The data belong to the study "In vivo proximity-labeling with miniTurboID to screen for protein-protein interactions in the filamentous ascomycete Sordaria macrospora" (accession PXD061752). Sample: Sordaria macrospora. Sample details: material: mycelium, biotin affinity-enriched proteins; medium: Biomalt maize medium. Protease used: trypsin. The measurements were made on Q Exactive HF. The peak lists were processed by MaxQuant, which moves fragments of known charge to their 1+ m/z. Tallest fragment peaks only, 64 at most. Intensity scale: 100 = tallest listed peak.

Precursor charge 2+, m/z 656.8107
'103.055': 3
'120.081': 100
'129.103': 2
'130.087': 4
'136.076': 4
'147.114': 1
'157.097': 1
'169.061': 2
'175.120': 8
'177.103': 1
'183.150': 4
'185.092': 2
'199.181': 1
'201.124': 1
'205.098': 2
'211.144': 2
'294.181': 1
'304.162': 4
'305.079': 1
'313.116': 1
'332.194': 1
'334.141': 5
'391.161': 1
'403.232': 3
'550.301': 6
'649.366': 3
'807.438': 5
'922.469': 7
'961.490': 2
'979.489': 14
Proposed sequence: unassigned